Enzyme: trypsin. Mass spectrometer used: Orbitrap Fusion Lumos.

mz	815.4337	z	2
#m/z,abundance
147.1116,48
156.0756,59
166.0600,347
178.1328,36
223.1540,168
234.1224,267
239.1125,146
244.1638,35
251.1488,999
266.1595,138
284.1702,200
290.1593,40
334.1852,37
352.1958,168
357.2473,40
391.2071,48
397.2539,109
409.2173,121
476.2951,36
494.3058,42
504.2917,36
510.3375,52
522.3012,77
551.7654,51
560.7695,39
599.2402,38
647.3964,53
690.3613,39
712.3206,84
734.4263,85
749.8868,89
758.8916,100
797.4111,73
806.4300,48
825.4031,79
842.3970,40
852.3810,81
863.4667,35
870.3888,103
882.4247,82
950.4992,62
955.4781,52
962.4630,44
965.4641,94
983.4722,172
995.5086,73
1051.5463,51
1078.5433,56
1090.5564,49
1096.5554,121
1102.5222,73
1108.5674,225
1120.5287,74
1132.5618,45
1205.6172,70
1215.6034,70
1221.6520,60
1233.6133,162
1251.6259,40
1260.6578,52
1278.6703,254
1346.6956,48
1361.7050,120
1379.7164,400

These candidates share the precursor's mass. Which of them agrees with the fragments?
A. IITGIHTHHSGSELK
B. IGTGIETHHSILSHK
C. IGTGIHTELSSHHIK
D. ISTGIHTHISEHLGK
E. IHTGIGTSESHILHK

Candidate E.

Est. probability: 99%
Matched peaks: 147.1116 (y1+), 223.1540 (a2+), 239.1125 (int HT), 251.1488 (b2+), 266.1595 (y2-H2O+), 284.1702 (y2+), 334.1852 (b3-H2O+), 352.1958 (b3+), 391.2071 (b4-H2O+), 397.2539 (y3+), 409.2173 (b4+), 494.3058 (a5+), 504.2917 (b5-H2O+), 510.3375 (y4+), 522.3012 (b5+), 551.7654 (b11-H2O++), 560.7695 (b11++), 647.3964 (y5+), 690.3613 (y13++), 734.4263 (y6+), 749.8868 (y14-H2O++), 758.8916 (y14++), 806.4300 (parent-H2O++), 863.4667 (y7+), 950.4992 (y8+), 955.4781 (a10+), 965.4641 (b10-H2O+), 983.4722 (b10+), 1051.5463 (y9+), 1090.5564 (y10-H2O+), 1102.5222 (b11-H2O+), 1108.5674 (y10+), 1120.5287 (b11+), 1205.6172 (a12+), 1215.6034 (b12-H2O+), 1221.6520 (y11+), 1233.6133 (b12+), 1260.6578 (y12-H2O+), 1278.6703 (y12+), 1346.6956 (b13+), 1361.7050 (y13-H2O+), 1379.7164 (y13+)